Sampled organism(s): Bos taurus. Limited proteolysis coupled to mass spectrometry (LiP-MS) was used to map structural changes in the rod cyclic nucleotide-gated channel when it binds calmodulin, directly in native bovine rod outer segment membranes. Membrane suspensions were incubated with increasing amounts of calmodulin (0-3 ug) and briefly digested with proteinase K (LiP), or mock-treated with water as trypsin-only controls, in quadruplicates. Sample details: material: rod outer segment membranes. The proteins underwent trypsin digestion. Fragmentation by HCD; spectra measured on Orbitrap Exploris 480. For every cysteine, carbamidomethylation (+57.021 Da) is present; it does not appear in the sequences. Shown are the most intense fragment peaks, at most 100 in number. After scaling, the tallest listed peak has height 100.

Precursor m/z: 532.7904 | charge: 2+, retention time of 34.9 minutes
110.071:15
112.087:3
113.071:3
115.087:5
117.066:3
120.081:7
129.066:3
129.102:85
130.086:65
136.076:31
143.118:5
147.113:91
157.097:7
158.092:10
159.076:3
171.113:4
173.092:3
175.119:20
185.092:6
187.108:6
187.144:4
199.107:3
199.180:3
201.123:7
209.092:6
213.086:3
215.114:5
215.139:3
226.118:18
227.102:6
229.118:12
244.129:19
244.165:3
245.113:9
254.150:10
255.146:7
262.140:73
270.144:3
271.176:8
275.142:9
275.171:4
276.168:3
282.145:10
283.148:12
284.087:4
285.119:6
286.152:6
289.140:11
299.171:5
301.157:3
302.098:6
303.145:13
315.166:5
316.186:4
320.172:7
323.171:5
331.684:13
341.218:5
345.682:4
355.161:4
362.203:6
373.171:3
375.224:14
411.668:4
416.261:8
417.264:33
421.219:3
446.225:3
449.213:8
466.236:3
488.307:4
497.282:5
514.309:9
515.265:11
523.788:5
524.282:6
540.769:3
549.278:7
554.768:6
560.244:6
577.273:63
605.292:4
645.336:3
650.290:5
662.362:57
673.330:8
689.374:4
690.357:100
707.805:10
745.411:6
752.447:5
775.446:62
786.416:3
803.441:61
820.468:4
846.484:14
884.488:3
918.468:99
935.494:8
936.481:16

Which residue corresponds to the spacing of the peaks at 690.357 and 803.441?
A difference of 113.084 is observed; it matches leucine or isoleucine (L/I), residue mass 113.084.

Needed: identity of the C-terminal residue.
That is lysine (K).

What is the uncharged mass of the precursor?
With 1.00728 as the proton mass, (m/z − 1.00728) × 2 = 1063.566 Da.

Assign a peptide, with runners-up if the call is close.
YREQLLDK
Reliability: 99%
Close rivals: n/a

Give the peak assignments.
imm. R-NH3 (112.087), y1-H2O (129.102), y1-NH3 (130.086), imm. Y (136.076), y1 (147.113), int LD-CO (201.123), int LD (229.118), y2-H2O (244.129), y2-NH3 (245.113), y2 (262.140), int RE (286.152), b4++ (289.140), b2-NH3 (303.145), b2 (320.172), b5++ (345.682), y3 (375.224), a3 (421.219), b3 (449.213), y4 (488.307), precursor-H2O++ (523.788), precursor-NH3++ (524.282), a4 (549.278), b4-NH3 (560.244), b4 (577.273), a5 (662.362), b5-NH3 (673.330), b5 (690.357), y6 (745.411), a6 (775.446), b6-NH3 (786.416), b6 (803.441), y7-NH3 (884.488), b7 (918.468)

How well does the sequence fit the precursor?
By calculation the m/z is 532.7904, which means an error of 0.0 ppm.

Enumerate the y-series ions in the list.
y1, y2, y3, y4 and y6.

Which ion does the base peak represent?
What appears at m/z 690.357 is b5, namely the first 5 residues (YREQL), charge 1+.